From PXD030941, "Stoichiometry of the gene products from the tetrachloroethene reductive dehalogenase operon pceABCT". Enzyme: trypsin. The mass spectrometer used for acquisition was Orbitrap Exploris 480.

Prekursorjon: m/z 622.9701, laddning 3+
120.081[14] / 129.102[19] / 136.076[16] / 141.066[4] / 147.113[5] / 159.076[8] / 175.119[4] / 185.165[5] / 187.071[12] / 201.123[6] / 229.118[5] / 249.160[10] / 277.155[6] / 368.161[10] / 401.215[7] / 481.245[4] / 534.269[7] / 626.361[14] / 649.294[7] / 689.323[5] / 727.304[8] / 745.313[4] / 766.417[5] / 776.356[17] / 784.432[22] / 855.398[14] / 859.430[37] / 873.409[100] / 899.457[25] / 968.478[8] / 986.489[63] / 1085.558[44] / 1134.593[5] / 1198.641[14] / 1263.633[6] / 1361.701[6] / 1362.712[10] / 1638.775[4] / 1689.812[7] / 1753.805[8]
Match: LDM[+15.9949]EVEFKPIDWNSK - secure
Mods: oxidation on M3
Calculated mass: 1865.8870 Da
Precursor mass error: +0.8 ppm
Intensity explained: 24%
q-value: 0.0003
Observed mass: 1865.888 Da
Peak labels:
120.081[14] <Imm-F> / 129.102[19] <y1-H2O> / 136.076[16] <?> / 141.066[4] <?> / 147.113[5] <y1> / 159.076[8] <?> / 175.119[4] <?> / 185.165[5] <?> / 187.071[12] <?> / 201.123[6] <a2> / 229.118[5] <b2> / 249.160[10] <?> / 277.155[6] <?> / 368.161[10] <?> / 401.215[7] <?> / 481.245[4] <?> / 534.269[7] <y4> / 626.361[14] <?> / 649.294[7] <y5> / 689.323[5] <?> / 727.304[8] <?> / 745.313[4] <?> / 766.417[5] <?> / 776.356[17] <?> / 784.432[22] <?> / 855.398[14] <?> / 859.430[37] <y7> / 873.409[100] <?> / 899.457[25] <?> / 968.478[8] <?> / 986.489[63] <?> / 1085.558[44] <?> / 1134.593[5] <y9> / 1198.641[14] <?> / 1263.633[6] <y10> / 1361.701[6] <?> / 1362.712[10] <y11> / 1638.775[4] <y13> / 1689.812[7] <y14-CH4SO> / 1753.805[8] <y14>